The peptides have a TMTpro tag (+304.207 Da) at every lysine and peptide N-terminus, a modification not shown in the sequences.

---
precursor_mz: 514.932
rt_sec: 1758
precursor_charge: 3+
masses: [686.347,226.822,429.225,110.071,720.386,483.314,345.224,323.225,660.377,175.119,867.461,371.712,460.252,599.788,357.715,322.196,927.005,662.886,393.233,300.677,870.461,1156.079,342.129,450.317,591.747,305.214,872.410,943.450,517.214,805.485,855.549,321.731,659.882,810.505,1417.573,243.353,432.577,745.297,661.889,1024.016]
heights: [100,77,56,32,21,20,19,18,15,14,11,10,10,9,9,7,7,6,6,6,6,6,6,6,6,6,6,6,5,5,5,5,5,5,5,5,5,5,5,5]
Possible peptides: {"HGTAADPEDAVR": 0.99}
Mods: only the fixed ones; Monoisotopic mass: 1541.7759 Da; Share of listed intensity explained: 50%; Cleavages seen: 7 of 11; Neutral mass: 1541.774 Da; Order not fixed by the main ion series: H1-T3, P7-E8, A10-V11
Fragment assignments: immonium H at 110.071; y(1)+ at 175.119; b(3)++ at 300.677; intact tag at 305.214; DPE internal at 342.129; y(3)+ at 345.224; b(5)++ at 371.712; b(6)++ at 429.225; y(4)+ at 460.252; b(9)++ at 599.788; y(6)+ at 686.347; y(8)+ at 872.410; y(9)+ at 943.450

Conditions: Proteins were proteolysed with trypsin. What were the spectra measured on? Orbitrap Fusion Lumos.